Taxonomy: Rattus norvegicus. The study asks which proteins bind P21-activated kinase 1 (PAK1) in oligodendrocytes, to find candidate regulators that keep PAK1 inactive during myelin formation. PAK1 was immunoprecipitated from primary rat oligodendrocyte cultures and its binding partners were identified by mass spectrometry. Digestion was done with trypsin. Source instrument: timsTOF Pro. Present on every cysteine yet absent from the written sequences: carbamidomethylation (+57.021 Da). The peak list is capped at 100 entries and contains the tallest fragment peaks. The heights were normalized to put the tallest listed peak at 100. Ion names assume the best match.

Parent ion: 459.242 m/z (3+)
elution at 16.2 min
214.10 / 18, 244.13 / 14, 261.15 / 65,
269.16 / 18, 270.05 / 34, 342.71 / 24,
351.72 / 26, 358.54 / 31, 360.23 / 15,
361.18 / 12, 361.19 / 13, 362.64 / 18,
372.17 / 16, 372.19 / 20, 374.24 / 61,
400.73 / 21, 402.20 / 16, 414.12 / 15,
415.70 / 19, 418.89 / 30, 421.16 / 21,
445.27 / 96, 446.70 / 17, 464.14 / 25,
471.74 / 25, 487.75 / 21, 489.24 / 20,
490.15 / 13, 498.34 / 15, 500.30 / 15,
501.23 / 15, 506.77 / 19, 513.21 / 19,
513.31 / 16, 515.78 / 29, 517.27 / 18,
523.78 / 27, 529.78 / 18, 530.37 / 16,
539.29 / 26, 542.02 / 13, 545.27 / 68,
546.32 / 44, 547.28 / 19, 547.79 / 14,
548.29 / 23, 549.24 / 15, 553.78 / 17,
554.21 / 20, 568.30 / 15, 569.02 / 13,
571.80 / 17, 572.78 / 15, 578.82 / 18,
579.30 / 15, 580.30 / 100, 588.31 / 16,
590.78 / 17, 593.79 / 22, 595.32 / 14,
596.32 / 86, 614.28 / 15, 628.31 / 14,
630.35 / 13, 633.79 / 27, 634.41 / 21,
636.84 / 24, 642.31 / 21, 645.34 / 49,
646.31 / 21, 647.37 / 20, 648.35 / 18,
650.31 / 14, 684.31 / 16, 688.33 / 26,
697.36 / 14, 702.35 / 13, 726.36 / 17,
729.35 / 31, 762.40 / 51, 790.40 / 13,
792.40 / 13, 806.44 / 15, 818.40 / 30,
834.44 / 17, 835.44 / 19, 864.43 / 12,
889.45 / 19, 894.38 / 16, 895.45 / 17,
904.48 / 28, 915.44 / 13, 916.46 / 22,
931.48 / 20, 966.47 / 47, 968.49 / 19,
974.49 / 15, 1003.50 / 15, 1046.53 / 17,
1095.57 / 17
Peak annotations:
y2	261.15
y3	374.24
y4	445.27
y5	546.32
y6	647.37
y7	762.40
y9	966.47
y10^2	547.79
y11^2	596.32
b7	729.35
b8^2	415.70
y2-NH3	244.13
y6-NH3	630.35
y10-NH3^2	539.29
internal PKGFD	545.27
internal PKGFDT	646.31
Interpretation: SPPKGFDTTAINK, probability 0.99
PTMs: none
Elemental formula: C61H98N16O20
Explained intensity: 29%
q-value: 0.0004
From protein: Rho guanine nucleotide exchange factor 7 (Arhgef7, O55043)
Species: Rattus norvegicus
Observed mass: 1374.704 Da
Order taken from the database: S1-P2, G5-F6, N12-K13